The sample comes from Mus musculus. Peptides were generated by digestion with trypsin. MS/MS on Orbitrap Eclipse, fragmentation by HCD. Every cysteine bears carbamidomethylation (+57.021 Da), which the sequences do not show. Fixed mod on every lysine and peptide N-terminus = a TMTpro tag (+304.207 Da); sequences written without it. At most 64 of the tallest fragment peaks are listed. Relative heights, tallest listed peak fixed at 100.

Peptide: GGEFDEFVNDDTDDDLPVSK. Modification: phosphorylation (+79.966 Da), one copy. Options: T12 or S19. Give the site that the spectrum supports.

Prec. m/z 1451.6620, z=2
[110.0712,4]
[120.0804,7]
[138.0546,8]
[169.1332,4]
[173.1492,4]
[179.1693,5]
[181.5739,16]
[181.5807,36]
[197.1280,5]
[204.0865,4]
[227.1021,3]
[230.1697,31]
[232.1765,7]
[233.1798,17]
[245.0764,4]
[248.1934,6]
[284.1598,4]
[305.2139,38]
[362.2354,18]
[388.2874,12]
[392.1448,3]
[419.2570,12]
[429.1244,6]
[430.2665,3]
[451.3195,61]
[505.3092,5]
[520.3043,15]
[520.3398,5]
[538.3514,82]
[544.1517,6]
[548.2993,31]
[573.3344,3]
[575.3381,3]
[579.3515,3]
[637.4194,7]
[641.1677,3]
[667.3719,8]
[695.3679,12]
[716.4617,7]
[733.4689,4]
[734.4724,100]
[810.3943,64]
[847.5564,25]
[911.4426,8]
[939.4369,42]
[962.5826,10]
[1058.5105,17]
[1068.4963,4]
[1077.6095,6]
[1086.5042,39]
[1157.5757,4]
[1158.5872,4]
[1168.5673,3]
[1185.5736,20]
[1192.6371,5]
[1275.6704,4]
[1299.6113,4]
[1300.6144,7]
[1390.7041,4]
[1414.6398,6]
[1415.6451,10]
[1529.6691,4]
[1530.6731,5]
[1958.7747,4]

T12 is the site: GGEFDEFVNDDT(+79.97)DDDLPVSK. For y2 at 538.3514, y4 at 734.4724 and y5 at 847.5564, T12 gives a match and placement on S19 gives none.

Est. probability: 99%
Peak assignments:
mz,ion
120.0804,imm F
169.1332,internal PV-CO
197.1280,internal PV
245.0764,internal DE
284.1598,internal PVS
305.2139,tag ion
362.2354,b1
392.1448,internal EFD
419.2570,b2
451.3195,y1
520.3043,a3
520.3398,y2-H2O
538.3514,y2
548.2993,b3
637.4194,y3
667.3719,a4
695.3679,b4
716.4617,y4-H2O
734.4724,y4
810.3943,b5
847.5564,y5
911.4426,a6
939.4369,b6
962.5826,y6
1058.5105,a7
1068.4963,b7-H2O
1077.6095,y7
1086.5042,b7
1157.5757,a8
1158.5872,a8 M+1
1185.5736,b8
1192.6371,y8
1275.6704,y9-H3PO4
1299.6113,b9
1390.7041,y10-H3PO4
1414.6398,b10
1529.6691,b11
1530.6731,b11 M+1